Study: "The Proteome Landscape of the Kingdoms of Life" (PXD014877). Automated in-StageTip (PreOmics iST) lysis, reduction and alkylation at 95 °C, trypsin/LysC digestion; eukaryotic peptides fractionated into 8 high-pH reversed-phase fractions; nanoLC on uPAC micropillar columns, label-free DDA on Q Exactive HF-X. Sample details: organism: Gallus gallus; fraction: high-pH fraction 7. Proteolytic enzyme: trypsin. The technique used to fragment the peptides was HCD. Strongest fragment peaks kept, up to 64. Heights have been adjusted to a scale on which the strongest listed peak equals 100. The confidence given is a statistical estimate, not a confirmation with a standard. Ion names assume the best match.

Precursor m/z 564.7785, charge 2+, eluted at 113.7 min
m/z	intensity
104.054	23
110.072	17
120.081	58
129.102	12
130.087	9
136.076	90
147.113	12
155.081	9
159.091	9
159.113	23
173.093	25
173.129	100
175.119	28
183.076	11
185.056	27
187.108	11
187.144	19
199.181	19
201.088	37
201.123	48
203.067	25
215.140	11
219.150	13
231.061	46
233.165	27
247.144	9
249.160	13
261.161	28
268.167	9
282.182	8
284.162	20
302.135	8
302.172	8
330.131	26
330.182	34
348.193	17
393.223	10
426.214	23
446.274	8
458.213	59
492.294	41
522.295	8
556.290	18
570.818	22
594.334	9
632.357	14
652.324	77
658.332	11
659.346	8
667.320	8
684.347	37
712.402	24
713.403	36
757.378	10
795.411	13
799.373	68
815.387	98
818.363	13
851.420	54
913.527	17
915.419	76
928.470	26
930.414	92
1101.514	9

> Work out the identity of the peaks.
Imm-F	120.081
Imm-Y	136.076
a2	173.093
y1	175.119
b2-H2O	183.076
b2	201.088
AIY internal	348.193
y4	492.294
y5	652.324
y6	815.387
y7	928.470

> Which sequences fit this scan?
EAIYC[Carbamidomethyl]GFIR, 99%
Probable co-eluting peptide: SLMDQYFAR/2 at m/z 565.77, with b2 201.123, y3 393.223, y4 556.290, y5 684.347, y6 799.373, y7 930.414